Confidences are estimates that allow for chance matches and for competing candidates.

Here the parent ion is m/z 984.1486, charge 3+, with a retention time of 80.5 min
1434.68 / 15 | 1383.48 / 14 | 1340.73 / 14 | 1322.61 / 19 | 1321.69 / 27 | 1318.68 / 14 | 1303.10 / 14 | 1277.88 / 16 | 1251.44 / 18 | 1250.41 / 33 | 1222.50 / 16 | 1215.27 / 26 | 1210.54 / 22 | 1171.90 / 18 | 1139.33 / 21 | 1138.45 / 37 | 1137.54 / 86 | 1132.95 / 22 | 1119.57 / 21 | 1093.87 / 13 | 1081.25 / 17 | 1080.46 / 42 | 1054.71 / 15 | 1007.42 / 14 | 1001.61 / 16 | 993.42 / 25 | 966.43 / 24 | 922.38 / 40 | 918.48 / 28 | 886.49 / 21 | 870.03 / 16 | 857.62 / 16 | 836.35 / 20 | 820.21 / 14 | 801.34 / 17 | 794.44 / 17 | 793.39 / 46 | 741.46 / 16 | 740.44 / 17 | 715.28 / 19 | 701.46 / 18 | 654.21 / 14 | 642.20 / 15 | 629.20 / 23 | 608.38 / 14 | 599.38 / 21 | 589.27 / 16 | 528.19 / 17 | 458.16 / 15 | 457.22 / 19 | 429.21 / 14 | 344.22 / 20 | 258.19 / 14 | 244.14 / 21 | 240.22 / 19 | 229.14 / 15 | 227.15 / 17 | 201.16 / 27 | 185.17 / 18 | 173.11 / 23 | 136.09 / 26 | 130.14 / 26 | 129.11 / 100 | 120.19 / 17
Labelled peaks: y5 (589.27); y7 (793.39); y8 (922.38); y9 (993.42); y10 (1080.46); y11 (1137.54); y12 (1250.41); y13 (1321.69); y14 (1434.68); b2 (229.14); b3 (344.22); b4 (457.22); b5 (528.19); b6 (629.20); b8 (886.49); b25²⁺ (1303.10); y1-H2O (129.11); y2-H2O (258.19); y11-H2O (1119.57); a2 (201.16); a4 (429.21); immonium F (120.19); y7 M+1 (794.44); y11 M+1 (1138.45); y12 M+1 (1251.44); y13 M+1 (1322.61)
First choice: VEDLATEQNSQITSIAIGSAEGFNQAEK
Estimated probability: 99%
Modifications: none | Formula: C124H200N34O49 | Error: +1.2 ppm | Explained intensity: 52% | Neutral mass: 2949.424 Da | Residues the ladder does not order: V1-E2, E7-Q8, N9-S14, G22-F23, N24-Q25, A26-K28

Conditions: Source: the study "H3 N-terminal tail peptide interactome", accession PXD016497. The sample comes from Xenopus laevis. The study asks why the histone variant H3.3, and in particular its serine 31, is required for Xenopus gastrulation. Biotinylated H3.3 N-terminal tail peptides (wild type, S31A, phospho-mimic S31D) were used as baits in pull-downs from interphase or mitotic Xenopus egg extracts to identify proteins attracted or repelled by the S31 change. Experimental condition: material: egg extract; extract: biotinylated H3.3 N-terminal tail peptide pull-down, streptavidin beads. Proteins were cut into peptides with trypsin. Instrument used: Orbitrap Fusion. Fragmentation used: HCD. Fragment masses are of low resolution, good to about 0.5 m/z.